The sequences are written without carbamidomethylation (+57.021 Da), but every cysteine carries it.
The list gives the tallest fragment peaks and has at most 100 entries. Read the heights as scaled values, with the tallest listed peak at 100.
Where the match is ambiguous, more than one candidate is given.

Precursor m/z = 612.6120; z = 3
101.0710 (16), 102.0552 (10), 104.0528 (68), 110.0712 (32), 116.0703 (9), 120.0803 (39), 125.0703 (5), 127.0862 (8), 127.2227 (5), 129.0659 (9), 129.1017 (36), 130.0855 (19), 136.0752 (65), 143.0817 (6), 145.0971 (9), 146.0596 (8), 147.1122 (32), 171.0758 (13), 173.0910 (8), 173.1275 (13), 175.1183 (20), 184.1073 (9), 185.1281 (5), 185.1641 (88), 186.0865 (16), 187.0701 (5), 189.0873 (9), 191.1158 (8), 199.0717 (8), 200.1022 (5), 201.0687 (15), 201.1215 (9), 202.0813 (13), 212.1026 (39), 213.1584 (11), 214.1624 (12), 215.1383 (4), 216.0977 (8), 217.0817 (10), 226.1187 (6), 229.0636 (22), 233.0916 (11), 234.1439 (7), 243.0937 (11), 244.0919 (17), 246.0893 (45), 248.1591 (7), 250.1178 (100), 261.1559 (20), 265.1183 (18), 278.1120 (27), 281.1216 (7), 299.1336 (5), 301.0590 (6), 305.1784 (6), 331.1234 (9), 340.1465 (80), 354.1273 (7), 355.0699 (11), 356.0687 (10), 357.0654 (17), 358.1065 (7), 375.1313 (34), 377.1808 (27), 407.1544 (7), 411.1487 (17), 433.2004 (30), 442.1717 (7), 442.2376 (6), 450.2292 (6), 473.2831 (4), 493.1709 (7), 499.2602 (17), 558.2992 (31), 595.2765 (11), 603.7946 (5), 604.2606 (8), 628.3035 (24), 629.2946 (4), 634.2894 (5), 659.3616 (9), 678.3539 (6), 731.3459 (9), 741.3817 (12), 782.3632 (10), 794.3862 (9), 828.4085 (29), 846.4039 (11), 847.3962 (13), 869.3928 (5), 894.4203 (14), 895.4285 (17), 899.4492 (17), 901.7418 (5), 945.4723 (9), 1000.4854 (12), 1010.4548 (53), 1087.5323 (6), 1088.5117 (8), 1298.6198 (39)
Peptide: MNEYPNSTASIEGHASK
Confidence in the match: 99%
Elemental formula: C76H118N22O29S | Theoretical neutral mass: 1834.8156 Da | Intensity explained: 34% | Backbone bonds with an ion: 14 of 16 | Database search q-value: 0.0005 | Observed mass: 1834.814 Da | Residues whose order the peaks leave open: M1-N2, P5-N6
Peaks accounted for: 102.0552 -> Imm-E, 104.0528 -> Imm-M, 110.0712 -> Imm-H, 129.1017 -> y1-H2O, 130.0855 -> y1-NH3, 136.0752 -> Imm-Y, 147.1122 -> y1, 229.0636 -> b2-NH3, 234.1439 -> y2, 246.0893 -> b2, 281.1216 -> int PNS-H2O, 299.1336 -> int PNS, 305.1784 -> y3, 358.1065 -> b3-NH3, 375.1313 -> b3, 407.1544 -> int NEY, 442.2376 -> y4, 450.2292 -> y9(2+), 499.2602 -> y5, 628.3035 -> y6, 731.3459 -> y14(2+), 741.3817 -> y7, 828.4085 -> y8, 899.4492 -> y9, 1000.4854 -> y10, 1087.5323 -> y11, 1298.6198 -> y13

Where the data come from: Cleavage enzyme: trypsin. For these measurements the instrument was Q Exactive. Note that fragments of known charge are reported as if singly charged.